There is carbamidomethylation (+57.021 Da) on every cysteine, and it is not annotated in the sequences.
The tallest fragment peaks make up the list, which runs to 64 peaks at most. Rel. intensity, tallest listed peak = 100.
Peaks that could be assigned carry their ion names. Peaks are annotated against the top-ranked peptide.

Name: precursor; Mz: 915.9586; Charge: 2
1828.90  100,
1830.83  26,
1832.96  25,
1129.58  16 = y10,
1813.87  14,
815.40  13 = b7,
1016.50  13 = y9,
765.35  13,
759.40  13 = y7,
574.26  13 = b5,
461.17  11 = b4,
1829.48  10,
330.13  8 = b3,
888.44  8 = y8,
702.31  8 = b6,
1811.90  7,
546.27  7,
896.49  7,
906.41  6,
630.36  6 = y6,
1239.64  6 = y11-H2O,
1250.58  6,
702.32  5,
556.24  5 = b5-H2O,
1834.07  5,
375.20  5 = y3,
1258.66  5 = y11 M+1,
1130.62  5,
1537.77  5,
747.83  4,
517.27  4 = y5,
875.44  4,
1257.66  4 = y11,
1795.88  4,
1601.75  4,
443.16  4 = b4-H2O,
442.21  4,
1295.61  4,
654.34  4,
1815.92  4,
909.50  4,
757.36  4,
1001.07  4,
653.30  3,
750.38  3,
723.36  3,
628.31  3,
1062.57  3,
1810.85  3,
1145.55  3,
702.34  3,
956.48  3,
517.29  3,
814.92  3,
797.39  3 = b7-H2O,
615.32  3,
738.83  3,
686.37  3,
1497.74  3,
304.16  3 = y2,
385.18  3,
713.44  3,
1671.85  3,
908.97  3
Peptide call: EAEMIQLQEELAAAER (high, 99%)
PTMs: none | Molecular formula: C76H127N21O29S | Explained intensity: 30% | Bonds covered: 11 of 15 | Protein match: Myosin-9 (Myh9, Q8VDD5) | Residues: 1679-1694 | Protein's organism: Mus musculus | Observed mass: 1829.903 Da | Cleavage: one end was not made by the enzyme

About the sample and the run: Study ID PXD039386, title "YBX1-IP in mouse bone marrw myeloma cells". Organism: Mus musculus. Cell lysis, YBX1 immunoprecipitation, SDS-PAGE, in-gel reduction (DTT), alkylation (iodoacetamide) and trypsin digestion, peptide extraction with acetonitrile/formic acid; LC-MS/MS on Q Exactive HF. Recorded for this sample: material: bone marrow myeloma cells; treatment: immunoprecipitation with anti-YBX1 antibody; extract: YBX1 immunoprecipitate, in-gel trypsin digest. Protein cleavage by trypsin. Run on Q Exactive HF, fragmented with CID.